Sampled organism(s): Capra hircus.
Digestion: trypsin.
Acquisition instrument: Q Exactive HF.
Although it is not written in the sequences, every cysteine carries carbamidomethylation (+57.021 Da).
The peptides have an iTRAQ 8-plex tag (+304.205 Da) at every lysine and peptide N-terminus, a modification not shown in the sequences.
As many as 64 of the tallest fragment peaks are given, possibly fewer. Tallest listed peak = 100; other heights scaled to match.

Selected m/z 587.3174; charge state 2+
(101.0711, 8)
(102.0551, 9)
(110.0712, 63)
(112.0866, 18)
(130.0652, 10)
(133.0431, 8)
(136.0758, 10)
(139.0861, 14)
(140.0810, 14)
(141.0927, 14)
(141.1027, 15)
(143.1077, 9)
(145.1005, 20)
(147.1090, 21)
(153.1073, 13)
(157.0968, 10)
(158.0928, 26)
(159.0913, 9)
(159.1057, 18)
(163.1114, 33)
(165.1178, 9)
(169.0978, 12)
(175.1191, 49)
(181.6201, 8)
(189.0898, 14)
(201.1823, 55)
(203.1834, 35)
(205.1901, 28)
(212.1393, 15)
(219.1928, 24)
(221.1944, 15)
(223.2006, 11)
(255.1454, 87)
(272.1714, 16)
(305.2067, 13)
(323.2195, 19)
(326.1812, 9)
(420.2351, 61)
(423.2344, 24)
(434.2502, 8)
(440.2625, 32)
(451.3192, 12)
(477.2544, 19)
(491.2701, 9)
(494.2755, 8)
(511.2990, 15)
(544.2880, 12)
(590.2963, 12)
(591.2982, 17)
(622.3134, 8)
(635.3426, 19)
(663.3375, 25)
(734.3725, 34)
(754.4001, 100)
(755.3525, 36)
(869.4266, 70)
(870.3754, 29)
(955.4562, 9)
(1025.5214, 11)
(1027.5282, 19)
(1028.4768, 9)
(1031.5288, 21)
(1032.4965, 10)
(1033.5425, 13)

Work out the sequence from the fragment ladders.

Since the precursor at m/z 587.3174 has charge 2+, its neutral mass is 1172.620 Da.

From the C-terminus, the y series, with water plus one proton (19.018) as its origin:
y1 175.1191: +156.1013 = R
y2 272.1714: +97.0523 = P
y4 440.2625: +168.0911 = possibly A + P
y5 511.2990: +71.0365 = A
y7 754.4001: +243.1011 = possibly D + Q, or E + N, or G + W
Step from the last y ion to MH+: 419.23 = D with the terminal +304.21

The b series goes from the N-terminus, and its starting value is a proton (1.007):
b1 420.2351: +419.2278 = D with the terminal +304.21
b2 477.2544: +57.0193 = G
b3 663.3375: +186.0831 = W
b4 734.3725: +71.0350 = A

Together the steps give DGWA<gap 168.0911>PR, with each open stretch written as its mass.

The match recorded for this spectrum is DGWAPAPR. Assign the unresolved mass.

- PA: calculated 168.090, observed 168.0911
The peptide's calculated mass is 1172.625 Da.

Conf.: 0.99
Matched peaks:
112.0866	Imm-R-NH3
158.0928	y1-NH3
159.0913	Imm-W
175.1191	y1
255.1454	y2-NH3
272.1714	y2
326.1812	y3-NH3
420.2351	b1
423.2344	y4-NH3
440.2625	y4
477.2544	b2
494.2755	y5-NH3
511.2990	y5
635.3426	a3
663.3375	b3
734.3725	b4
754.4001	y7